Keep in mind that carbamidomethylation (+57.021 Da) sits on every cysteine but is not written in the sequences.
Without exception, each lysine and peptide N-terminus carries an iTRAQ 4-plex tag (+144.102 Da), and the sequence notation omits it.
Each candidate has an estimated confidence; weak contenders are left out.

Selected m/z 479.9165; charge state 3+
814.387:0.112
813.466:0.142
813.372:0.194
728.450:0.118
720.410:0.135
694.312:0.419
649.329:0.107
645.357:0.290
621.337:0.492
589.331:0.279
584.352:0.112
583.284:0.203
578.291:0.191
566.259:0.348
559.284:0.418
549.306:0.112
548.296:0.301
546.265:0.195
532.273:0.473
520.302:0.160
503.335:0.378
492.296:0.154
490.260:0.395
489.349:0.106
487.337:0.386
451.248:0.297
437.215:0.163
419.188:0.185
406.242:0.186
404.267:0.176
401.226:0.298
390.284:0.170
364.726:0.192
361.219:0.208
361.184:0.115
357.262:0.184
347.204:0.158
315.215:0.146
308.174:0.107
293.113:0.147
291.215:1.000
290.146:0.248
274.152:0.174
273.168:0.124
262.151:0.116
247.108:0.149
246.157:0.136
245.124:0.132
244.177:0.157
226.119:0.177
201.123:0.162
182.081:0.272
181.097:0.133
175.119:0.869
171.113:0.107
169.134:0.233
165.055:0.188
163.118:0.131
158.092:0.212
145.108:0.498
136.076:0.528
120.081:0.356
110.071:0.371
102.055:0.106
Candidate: EYEQVIIEDR
Confidence: 0.99
Other candidates: -
Formula: C60[13C]3H100N15[15N]O22 | Mass error: +0.5 ppm | Share of listed intensity explained: 30% | Backbone bonds with an ion: 9 of 9 | Organism: Mus musculus | Observed mass: 1436.728 Da | Residues the ladder does not order: none
Interpreted peaks: [(102.055, "imm. E"), (136.076, "imm. Y"), (145.108, "intact tag"), (158.092, "y1-NH3"), (175.119, "y1"), (246.157, "a1"), (274.152, "b1"), (290.146, "y2"), (419.188, "y3"), (437.215, "b2"), (532.273, "y4"), (566.259, "b3"), (645.357, "y5"), (694.312, "b4")]

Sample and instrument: Species: Mus musculus. Sample conditions: material: sperm; itraq mix: Cmtm4 knockout and wild type. Peptides were generated by digestion with trypsin. Data acquired on Q Exactive.